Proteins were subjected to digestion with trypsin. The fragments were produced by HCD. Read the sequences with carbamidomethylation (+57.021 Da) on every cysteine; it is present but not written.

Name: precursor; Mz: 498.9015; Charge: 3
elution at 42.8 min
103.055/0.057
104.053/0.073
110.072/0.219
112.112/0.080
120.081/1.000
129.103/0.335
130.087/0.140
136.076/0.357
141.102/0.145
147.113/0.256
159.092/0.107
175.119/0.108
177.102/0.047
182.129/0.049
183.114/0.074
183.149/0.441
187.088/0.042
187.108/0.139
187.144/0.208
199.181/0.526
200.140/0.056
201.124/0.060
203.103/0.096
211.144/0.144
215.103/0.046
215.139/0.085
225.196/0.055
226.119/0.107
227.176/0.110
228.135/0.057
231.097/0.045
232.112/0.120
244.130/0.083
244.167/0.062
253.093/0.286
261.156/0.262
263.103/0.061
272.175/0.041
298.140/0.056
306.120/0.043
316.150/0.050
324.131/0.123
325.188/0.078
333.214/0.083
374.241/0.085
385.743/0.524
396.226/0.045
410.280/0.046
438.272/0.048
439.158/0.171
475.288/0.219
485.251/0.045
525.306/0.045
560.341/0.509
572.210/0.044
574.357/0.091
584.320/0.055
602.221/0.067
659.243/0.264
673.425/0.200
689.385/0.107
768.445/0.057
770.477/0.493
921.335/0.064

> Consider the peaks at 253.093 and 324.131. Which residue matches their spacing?
It works out to 71.038, which fits alanine (A) (residue mass 71.037).

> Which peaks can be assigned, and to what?
* 110.07 = imm H
* 120.08 = imm F
* 129.10 = y1-H2O
* 130.09 = y1-NH3
* 136.08 = imm Y
* 147.11 = y1
* 244.13 = y2-NH3
* 253.09 = b2
* 261.16 = y2
* 298.14 = internal-DVT-H2O
* 306.12 = b3-H2O
* 316.15 = internal-DVT
* 324.13 = b3
* 374.24 = y3
* 439.16 = b4
* 475.29 = y4
* 574.36 = y5
* 602.22 = b5
* 659.24 = b6
* 689.39 = y6
* 921.34 = b8

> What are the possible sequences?
  DHADYGFDVTLNK | high
Likely co-fragmented peptide: IIPIGGISVK/2 at m/z 498.83, with b2 227.18, y3 333.21, y6 560.34, y7 673.43, y8 770.48